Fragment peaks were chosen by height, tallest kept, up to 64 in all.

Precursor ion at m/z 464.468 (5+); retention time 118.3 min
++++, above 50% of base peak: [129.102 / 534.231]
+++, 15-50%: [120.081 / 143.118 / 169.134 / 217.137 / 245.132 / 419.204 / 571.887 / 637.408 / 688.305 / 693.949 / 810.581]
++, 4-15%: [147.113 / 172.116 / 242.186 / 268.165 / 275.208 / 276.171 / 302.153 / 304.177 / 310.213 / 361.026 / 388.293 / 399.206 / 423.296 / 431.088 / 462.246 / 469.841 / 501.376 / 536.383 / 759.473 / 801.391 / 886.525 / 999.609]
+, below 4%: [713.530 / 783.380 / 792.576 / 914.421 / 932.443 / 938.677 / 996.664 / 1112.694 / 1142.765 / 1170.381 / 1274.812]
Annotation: 147.11 y1, 275.21 y2, 388.29 y3, 501.38 y4, 713.53 y6, 810.58 y7, 938.68 y8, 469.84 y8^2, 1142.77 y10, 571.89 y10^2, 637.41 y11^2, 693.95 y12^2, 759.47 y13^2, 304.18 b2, 419.20 b3, 534.23 b4, 688.31 b6, 801.39 b7, 129.10 y1-H2O, 783.38 b7-H2O, 914.42 b8-H2O, 217.14 LM-CO internal, 242.19 LK internal, 245.13 LM internal, 268.17 PGL internal, 276.17 FK internal, 302.15 GLM internal, 310.21 PLV internal, 399.21 PGLM internal, 423.30 PLVL internal, 536.38 PLVLL internal, 120.08 Imm-F
Hits:
  RFDDPGLMLMGFKPLVLLKK, secure
PTMs: none; Chemical formula: C109H180N26O25S2; Matched intensity: 85%; Bonds covered: 15 of 19; Species: Homo sapiens; Stretches of unproven order: R1-F2, P5-G6, G11-F12, L15-V16

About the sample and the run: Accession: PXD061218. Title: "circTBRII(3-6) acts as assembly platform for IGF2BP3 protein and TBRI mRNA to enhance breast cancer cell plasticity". This one is from Homo sapiens. Recorded for this sample: strain: MDA-MB-231; material: cell lysate; extract: RNA pull-down with biotinylated antisense probe, on-bead tryptic digest. Proteins were subjected to digestion with trypsin. Instrument: Orbitrap Exploris 480 (fragmentation by HCD).